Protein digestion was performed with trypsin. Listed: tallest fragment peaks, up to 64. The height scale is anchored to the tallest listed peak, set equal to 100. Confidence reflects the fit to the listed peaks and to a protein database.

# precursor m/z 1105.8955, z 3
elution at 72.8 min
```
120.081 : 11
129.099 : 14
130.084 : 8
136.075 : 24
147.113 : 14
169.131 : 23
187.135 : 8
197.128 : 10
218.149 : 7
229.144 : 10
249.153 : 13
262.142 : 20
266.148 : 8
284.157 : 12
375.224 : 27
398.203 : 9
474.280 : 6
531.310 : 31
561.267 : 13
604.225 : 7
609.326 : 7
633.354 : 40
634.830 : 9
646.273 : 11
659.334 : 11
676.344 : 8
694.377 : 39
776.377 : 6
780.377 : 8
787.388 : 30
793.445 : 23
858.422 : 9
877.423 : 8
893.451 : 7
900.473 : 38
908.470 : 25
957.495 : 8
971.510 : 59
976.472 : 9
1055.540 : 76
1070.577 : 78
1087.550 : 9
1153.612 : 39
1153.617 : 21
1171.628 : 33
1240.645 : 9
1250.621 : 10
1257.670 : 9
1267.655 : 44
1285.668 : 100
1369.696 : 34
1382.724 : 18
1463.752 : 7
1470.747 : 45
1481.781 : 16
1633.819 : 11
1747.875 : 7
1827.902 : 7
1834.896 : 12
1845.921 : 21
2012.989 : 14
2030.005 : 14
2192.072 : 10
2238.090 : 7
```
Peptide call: LFFNHQLAVTNPVSNYTTNVFDVYGVIDK
Certainty: 99%
Modifications: none
Monoisotopic mass: 3314.6612 Da
Intensity explained: 75%
Bond coverage: 21 of 28
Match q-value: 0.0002
Observed mass: 3314.665 Da
Cleavage: one end was not made by the enzyme
Residues the ladder does not order: L1-H5, S14-N15, N19-V20, G25-V26
Fragment ions:
* 147.113 = y1 +K
* 262.142 = y2 +D
* 375.224 = y3 +I
* 531.310 = y5 +GV
* 694.377 = y6 +Y
* 793.445 = y7 +V
* 908.470 = y8 +D
* 1055.540 = y9 +F
* 634.830 = y11++ +NV
* 1369.696 = y12 +T
* 1470.747 = y13 +T
* 1633.819 = y14 +Y
* 1834.896 = y16 +SN
* 659.334 = b5
* 787.388 = b6 +Q
* 900.473 = b7 +L
* 971.510 = b8 +A
* 1070.577 = b9 +V
* 1171.628 = b10 +T
* 1285.668 = b11 +N
* 1382.724 = b12 +P
* 1481.781 = b13 +V
* 1845.921 = b16 +SNY
* 130.084 = y1-NH3
* 676.344 = y12-H2O++
* 2012.989 = y18-H2O
* 1153.617 = b10-H2O
* 1267.655 = b11-H2O
* 1827.902 = b16-H2O
* 2030.005 = b18-H2O
* 1257.670 = a11
* 197.128 = int PV
* 398.203 = int NPVS
* 561.267 = int PVSNY
* 120.081 = immonium F
* 136.075 = immonium Y